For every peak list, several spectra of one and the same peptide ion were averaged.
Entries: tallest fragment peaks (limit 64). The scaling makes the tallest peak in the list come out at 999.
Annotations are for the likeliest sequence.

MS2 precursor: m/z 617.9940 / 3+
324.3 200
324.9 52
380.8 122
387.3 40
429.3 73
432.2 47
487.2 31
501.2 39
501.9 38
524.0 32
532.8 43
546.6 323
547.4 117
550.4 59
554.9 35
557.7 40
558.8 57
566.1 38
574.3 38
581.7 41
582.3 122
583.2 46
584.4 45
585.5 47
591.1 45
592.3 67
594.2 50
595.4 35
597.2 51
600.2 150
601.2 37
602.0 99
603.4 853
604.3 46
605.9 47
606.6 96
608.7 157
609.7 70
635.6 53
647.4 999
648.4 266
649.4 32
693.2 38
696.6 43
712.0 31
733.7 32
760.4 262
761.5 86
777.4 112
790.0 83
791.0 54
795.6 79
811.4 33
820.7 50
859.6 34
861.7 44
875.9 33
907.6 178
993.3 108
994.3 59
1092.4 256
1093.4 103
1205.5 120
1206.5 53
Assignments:
* 647.4 = y5
* 603.4 = b11^2+
* 546.6 = b10^2+
* 648.4 = y5 isotope
* 760.4 = y6
* 1092.4 = b10
* 324.3 = y5^2+
* 380.8 = y6^2+
* 1205.5 = b11
* 777.4 = b7
* 993.3 = b9
* 1093.4 = b10 isotope
* 761.5 = y6 isotope
* 790.0 = b14^2+
* 795.6 = y14^2+
* 994.3 = b9 isotope
* 550.4 = y4
* 1206.5 = b11 isotope
* 387.3 = y3
* 859.6 = y7
Suggested sequence: YVSC[+57.0215]GPISEVLPYLVR
Assignment confidence: 90%
Modified residues: carbamidomethylation on C4
Chemical formula: C85H134N20O24S
Calculated monoisotopic mass: 1850.9601 Da
Matched intensity: 62%
Bonds covered: 8 of 15
Source protein: Probable proline dehydrogenase, mitochondrial (SPCC70.03c, O74524)
Protein's organism: Schizosaccharomyces pombe
Residues whose order the peaks leave open: Y1-V2, S3-I7, S8-E9, V15-R16

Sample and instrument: Taxon: Schizosaccharomyces pombe. Fragmentation was done with CID. Fragments were measured at unit resolution, so match them within 0.5 m/z.